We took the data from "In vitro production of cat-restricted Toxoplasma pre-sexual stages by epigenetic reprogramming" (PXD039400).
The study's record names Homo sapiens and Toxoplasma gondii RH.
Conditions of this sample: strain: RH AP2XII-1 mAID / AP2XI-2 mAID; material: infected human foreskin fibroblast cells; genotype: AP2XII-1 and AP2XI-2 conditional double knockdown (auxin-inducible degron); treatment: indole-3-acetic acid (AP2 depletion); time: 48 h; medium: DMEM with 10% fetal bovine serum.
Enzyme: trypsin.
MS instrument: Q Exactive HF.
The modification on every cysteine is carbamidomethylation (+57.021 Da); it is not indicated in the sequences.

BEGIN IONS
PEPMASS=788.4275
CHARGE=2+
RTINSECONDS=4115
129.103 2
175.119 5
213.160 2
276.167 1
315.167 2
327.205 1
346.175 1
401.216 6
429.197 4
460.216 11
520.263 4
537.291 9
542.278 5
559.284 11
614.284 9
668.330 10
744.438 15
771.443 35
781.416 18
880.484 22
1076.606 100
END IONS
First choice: ASGVANPVVIMPQHR (near certain, 99%)
Formula: C68H114N22O19S
Calculated mass: 1574.8351 Da
Error: +3.4 ppm
Share of listed intensity explained: 63%
Backbone bonds with an ion: 7 of 14
From protein: Uncharacterized protein (BN1205_024640, V4ZPQ9)
Position in protein: 494-508
Taxon: Toxoplasma gondii
Interpreted peaks:
y1+ 175.119
y4+ 537.291
y5+ 668.330
y6+ 781.416
y7+ 880.484
y9+ 1076.606
b4+ 315.167
y4-NH3+ 520.263
internal VI 213.160